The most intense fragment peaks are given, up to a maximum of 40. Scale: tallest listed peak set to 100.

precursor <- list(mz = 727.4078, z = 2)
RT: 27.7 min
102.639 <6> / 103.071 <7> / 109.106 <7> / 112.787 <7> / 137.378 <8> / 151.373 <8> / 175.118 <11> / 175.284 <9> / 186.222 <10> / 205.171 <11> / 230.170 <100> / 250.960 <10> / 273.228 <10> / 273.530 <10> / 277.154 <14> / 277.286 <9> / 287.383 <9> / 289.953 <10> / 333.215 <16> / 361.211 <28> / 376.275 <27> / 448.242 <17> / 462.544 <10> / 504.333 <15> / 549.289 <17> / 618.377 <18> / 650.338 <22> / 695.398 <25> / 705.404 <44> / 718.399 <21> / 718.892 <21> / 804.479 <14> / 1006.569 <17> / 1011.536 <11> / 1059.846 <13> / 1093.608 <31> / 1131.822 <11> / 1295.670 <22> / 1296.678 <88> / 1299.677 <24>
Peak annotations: 376.275 [y1 +K[+229.1629]]; 504.333 [y2 +Q]; 618.377 [y3 +N]; 705.404 [y4 +S]; 804.479 [y5 +V]; 1006.569 [y7 +TT]; 1093.608 [y8 +S]; 361.211 [b1 +[+229.1629]-M]; 448.242 [b2 +S]; 549.289 [b3 +T]; 650.338 [b4 +T]; 333.215 [a1]; 718.399 [prec-H2O²⁺]; 718.892 [prec-NH3²⁺]; 230.170 [intact tag]
Proposed sequence: [+229.1629]-MSTTVSNQK[+229.1629] (near certain)
Modifications: a TMT 6/10/11-plex tag on the N-terminus and a TMT 6/10/11-plex tag on K9; Calculated monoisotopic mass: 1452.8012 Da; Precursor error: -0.1 ppm; Precursor neutral mass: 1452.801 Da; Stretches of unproven order: none

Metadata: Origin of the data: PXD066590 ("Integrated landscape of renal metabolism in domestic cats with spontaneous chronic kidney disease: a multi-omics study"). The sample derives from Felis catus. Conditions of this sample: material: kidney cortex. Cleaved with trypsin. Spectra were acquired on Orbitrap Fusion Lumos.